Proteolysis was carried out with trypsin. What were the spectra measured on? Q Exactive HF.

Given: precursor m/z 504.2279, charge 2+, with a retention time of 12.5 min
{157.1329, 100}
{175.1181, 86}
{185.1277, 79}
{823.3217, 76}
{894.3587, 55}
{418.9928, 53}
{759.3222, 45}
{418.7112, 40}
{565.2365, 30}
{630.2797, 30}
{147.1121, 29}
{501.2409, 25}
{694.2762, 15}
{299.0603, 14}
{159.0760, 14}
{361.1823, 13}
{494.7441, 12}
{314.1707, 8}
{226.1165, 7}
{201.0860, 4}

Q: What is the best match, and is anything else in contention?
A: LAEQ[+0.9840]GM[+15.9949]ADR
Match probability: 99%
Not ruled out: -

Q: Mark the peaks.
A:
ion	m/z
a2	157.1329
y1	175.1181
b2	185.1277
int. AE	201.0860
b3	314.1707
y3	361.1823
y5-CH4SO	501.2409
y5	565.2365
y6-CH4SO	630.2797
y6	694.2762
y7-CH4SO	759.3222
y7	823.3217
y8	894.3587

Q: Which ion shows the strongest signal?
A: The ion observed at m/z 157.1329 is a2. It represents the first 2 residues (LA), charge 1+, minus CO.

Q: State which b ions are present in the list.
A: b2 and b3.